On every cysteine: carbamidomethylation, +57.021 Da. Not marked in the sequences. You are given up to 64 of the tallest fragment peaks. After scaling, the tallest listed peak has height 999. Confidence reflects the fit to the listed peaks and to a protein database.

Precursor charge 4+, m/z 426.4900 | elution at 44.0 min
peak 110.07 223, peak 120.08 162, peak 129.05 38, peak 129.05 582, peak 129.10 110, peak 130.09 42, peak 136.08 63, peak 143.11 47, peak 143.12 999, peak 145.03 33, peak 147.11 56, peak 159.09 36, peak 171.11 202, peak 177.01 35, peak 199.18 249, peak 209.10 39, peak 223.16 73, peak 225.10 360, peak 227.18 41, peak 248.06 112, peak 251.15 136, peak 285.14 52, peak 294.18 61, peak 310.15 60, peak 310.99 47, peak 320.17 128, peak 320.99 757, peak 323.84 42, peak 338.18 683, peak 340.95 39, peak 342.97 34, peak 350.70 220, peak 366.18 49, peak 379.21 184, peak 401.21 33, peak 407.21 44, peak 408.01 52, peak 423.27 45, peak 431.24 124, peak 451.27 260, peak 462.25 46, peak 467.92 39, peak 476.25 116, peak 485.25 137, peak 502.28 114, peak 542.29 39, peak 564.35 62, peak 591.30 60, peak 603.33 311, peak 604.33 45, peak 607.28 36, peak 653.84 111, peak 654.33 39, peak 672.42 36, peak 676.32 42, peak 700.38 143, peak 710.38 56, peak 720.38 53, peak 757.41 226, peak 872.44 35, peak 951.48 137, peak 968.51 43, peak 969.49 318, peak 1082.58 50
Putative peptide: GLILSHLPN(+0.98)GPTAHFK
ID confidence: very high
Alternative assignments: n/a
Mods: deamidation on N9
Molecular formula: C79H123N21O21
Calculated monoisotopic mass: 1701.9202 Da
Precursor error: +6.2 ppm
Matched intensity: 72%
Residues whose order the peaks leave open: G1-L2
Fragment matches: 147.11: y1; 294.18: y2; 431.24: y3; 502.28: y4; 603.33: y5; 700.38: y6; 350.70: y6²⁺; 757.41: y7; 379.21: y7²⁺; 872.44: y8; 969.49: y9; 485.25: y9²⁺; 323.84: y9³⁺; 1082.58: y10; 407.21: y11³⁺; 653.84: y12²⁺; 710.38: y13²⁺; 171.11: b2; 129.10: y1-H2O; 130.09: y1-NH3; 951.48: y9-H2O; 476.25: y9-H2O²⁺; 542.29: b11-NH3²⁺; 143.12: a2; 199.18: int LI-CO; 209.10: int AH; 223.16: int HL-CO; 225.10: int SH; 227.18: int LI; 251.15: int HL; 285.14: int HF; 310.15: int TAH; 320.17: int LSH-H2O; 338.18: int LSH; 451.27: int ILSH; 110.07: imm H; 120.08: imm F

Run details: Material from Homo sapiens was analysed. Fragmentation was done with HCD.